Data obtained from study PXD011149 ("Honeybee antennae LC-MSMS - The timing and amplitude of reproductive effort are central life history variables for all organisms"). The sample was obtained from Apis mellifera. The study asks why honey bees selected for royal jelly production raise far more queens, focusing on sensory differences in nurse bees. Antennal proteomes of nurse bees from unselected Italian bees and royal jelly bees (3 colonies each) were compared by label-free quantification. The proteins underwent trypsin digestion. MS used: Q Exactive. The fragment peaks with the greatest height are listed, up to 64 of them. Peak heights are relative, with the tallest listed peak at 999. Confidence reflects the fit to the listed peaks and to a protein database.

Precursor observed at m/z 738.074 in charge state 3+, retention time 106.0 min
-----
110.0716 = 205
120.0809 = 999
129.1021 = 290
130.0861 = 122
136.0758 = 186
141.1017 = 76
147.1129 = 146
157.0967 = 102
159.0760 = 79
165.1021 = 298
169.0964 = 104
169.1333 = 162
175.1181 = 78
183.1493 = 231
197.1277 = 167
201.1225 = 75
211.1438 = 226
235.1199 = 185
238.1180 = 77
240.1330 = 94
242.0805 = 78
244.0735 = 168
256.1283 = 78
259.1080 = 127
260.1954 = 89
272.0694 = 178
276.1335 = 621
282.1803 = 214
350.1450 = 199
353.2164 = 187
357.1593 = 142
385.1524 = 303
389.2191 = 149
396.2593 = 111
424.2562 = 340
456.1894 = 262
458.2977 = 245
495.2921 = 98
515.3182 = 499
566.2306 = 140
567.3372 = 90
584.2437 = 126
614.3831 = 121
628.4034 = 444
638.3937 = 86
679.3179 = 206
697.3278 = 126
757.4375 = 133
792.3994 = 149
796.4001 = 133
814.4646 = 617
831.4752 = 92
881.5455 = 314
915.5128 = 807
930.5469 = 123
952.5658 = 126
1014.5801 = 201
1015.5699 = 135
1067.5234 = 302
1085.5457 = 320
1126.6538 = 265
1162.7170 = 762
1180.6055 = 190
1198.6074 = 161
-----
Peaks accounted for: [(147.1129, "y1 +K"), (260.1954, "y2 +L"), (458.2977, "y4 +PT"), (515.3182, "y5 +G"), (628.4034, "y6 +L"), (757.4375, "y7 +E"), (814.4646, "y8 +G"), (915.5128, "y9 +T"), (1014.5801, "y10 +V"), (276.1335, "b2 +FQ"), (389.2191, "b3 +I"), (1085.5457, "b9"), (1198.6074, "b10 +I"), (129.1021, "y1-H2O"), (130.0861, "y1-NH3"), (259.1080, "b2-NH3"), (1067.5234, "b9-H2O"), (1180.6055, "b10-H2O"), (159.0760, "TG internal"), (183.1493, "LP-CO internal"), (201.1225, "SI internal"), (211.1438, "LP internal"), (235.1199, "PH internal"), (238.1180, "GPT-H2O internal"), (256.1283, "GPT internal"), (350.1450, "PHD internal"), (584.2437, "PHDFS internal"), (697.3278, "PHDFSI internal"), (110.0716, "H immonium"), (120.0809, "F immonium")]
Candidate: FQILPHDFSIVTGELGPTLK, 99%
Calculated monoisotopic mass: 2211.1940 Da
Explained intensity: 57%
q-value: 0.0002
Taxon: Apis mellifera
Neutral mass: 2211.200 Da